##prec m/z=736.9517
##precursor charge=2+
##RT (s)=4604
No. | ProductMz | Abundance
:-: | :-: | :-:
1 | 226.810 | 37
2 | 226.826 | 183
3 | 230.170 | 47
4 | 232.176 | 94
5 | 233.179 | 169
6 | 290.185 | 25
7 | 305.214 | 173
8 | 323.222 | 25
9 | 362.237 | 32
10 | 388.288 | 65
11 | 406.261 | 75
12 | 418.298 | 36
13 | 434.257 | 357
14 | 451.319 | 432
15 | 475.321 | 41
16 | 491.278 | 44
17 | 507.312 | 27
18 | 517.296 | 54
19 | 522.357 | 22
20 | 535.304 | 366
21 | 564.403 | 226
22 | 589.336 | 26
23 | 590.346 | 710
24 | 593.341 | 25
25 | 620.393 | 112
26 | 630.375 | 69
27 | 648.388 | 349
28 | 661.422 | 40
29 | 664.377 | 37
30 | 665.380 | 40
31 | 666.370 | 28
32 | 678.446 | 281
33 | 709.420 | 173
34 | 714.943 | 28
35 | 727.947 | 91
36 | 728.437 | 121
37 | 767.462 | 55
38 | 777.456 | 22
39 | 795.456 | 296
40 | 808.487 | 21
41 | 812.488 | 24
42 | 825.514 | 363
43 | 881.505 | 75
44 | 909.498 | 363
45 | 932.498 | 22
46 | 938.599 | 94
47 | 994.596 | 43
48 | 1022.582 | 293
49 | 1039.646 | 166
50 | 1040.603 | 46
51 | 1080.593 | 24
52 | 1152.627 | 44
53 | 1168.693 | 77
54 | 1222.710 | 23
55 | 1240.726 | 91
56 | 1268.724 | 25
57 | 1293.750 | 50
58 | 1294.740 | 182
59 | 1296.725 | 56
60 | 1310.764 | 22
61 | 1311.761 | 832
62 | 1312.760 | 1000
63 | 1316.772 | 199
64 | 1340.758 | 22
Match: (+304.21)-ETIFNLK(+304.21) (confident, 99%)
Modifications: a TMTpro tag on the N-terminus and a TMTpro tag on K7
Calculated monoisotopic mass: 1471.8896 Da
Explained intensity: 49%
Bonds covered: 6 of 6
Order not fixed by the main ion series: none
Marked peaks: 451.319 = y1+ | 564.403 = y2+ | 678.446 = y3+ | 825.514 = y4+ | 938.599 = y5+ | 1039.646 = y6+ | 434.257 = b1+ | 535.304 = b2+ | 648.388 = b3+ | 795.456 = b4+ | 909.498 = b5+ | 1022.582 = b6+ | 661.422 = y3-NH3+ | 808.487 = y4-NH3+ | 517.296 = b2-H2O+ | 630.375 = b3-H2O+ | 406.261 = a1+ | 507.312 = a2+ | 620.393 = a3+ | 767.462 = a4+ | 881.505 = a5+ | 727.947 = prec-H2O++ | 728.437 = prec-NH3++ | 305.214 = tag ion

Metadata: Enzyme: trypsin. Recorded on Orbitrap Fusion Lumos.